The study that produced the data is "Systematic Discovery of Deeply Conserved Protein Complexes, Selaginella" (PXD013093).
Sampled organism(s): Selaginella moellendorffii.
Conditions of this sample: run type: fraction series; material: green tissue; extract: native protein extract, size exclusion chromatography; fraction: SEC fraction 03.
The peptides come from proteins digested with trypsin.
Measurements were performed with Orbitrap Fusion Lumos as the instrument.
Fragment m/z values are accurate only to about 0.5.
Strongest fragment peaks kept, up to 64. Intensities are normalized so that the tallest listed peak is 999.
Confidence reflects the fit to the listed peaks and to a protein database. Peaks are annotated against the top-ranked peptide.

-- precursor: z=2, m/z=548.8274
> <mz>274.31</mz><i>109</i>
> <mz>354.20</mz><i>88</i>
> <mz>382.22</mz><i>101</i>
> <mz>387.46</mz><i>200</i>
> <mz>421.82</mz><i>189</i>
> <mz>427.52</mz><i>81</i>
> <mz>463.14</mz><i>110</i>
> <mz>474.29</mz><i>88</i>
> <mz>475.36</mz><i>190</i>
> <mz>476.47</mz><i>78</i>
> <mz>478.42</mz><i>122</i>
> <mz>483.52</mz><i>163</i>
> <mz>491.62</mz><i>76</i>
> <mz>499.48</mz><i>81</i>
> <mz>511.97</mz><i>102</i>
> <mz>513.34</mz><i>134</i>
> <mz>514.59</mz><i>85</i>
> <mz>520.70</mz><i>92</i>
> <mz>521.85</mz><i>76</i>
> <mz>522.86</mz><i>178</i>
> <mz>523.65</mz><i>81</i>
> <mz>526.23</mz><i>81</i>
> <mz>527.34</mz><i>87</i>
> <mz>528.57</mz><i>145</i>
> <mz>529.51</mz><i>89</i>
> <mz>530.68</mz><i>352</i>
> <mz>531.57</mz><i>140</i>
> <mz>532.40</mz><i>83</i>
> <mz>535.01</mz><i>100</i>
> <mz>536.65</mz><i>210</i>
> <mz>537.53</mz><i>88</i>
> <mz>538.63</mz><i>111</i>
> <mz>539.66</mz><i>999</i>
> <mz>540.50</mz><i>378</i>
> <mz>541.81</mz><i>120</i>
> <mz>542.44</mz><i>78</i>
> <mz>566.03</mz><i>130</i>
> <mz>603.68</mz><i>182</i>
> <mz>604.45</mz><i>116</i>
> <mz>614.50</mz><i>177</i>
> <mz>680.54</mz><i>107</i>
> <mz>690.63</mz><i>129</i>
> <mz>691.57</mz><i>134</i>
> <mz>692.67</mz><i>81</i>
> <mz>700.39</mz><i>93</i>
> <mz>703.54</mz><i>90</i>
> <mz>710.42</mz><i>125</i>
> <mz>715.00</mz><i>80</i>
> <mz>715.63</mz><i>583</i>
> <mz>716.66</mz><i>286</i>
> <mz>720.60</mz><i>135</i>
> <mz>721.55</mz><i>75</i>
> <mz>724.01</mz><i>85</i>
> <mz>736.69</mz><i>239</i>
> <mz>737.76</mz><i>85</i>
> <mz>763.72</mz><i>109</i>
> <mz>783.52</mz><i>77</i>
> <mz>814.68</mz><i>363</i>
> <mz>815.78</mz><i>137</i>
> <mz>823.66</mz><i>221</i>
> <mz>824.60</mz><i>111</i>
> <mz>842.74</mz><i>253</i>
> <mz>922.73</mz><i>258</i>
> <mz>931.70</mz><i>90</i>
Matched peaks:
- y2, 274.31
- y3, 387.46
- y5, 614.50
- y6, 715.63
- y7, 814.68
- y9++, 520.70
- b5, 483.52
- b8, 823.66
- b9, 922.73
- precursor-H2O++, 539.66
- y6 13C, 716.66
- y7 13C, 815.78
- b8 13C, 824.60
Candidate: GPQVTQVLVR
ID confidence: 99%
Elemental formula: C48H85N15O14
Monoisotopic mass: 1095.6400 Da
Matched intensity: 37%
Bonds covered: 7 of 9
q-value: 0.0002
Measured neutral mass: 1095.640 Da
Residues the ladder does not order: P2-Q3, Q6-V7